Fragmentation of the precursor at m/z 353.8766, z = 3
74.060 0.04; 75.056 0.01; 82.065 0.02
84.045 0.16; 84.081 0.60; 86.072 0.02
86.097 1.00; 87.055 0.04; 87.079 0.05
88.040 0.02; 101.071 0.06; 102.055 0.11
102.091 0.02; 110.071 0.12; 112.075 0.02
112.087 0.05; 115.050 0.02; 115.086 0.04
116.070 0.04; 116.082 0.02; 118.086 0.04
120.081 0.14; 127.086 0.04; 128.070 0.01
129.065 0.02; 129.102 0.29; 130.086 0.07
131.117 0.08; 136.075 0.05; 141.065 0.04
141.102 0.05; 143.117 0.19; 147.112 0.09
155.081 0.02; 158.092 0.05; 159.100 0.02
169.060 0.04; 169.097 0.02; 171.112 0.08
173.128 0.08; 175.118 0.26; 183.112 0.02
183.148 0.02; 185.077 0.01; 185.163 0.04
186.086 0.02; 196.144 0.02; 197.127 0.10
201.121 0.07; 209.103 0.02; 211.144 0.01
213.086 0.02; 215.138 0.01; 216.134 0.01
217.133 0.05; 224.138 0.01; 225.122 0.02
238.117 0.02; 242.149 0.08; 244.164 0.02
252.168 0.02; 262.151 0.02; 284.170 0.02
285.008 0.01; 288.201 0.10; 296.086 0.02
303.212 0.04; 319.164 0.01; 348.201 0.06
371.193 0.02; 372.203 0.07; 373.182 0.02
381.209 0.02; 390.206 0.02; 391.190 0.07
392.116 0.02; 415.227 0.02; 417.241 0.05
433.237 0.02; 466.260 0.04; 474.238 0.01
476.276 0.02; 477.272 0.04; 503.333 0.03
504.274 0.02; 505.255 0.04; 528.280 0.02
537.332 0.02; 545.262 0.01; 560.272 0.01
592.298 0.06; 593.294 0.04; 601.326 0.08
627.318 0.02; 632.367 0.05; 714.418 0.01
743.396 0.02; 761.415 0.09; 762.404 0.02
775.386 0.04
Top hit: KGIEESLKR
How sure: 99%
PTMs: none
Molecular formula: C45H82N14O15
Mass error: -0.4 ppm
Backbone bonds with an ion: 6 of 8
Protein match: Hydroxyacyl-coenzyme A dehydrogenase, mitochondrial (Hadh, Q61425)
Position in protein: 68-76
Taxon: Mus musculus
Peak identities:
mz,ion
86.097,immonium L/I
84.081,immonium K-NH3
175.118,y1
84.045,immonium E-H2O
102.055,immonium E
761.415,y6
372.203,y6-H2O^2
348.201,precursor-NH3^3
112.087,immonium R-NH3
158.092,y1-NH3
632.367,y5
141.102,b3-H2O^2
466.260,y8^2
303.212,y2
503.333,y4
169.097,b2-NH3
252.168,y4^2
381.209,y6^2
743.396,y6-H2O

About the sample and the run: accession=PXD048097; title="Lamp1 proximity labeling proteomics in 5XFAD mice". The biological source of the sample is Mus musculus. Sample details: treatment: proximity labeling with Lamp1 bait. Protease: trypsin. Fragmentation: HCD; instrument: Q Exactive.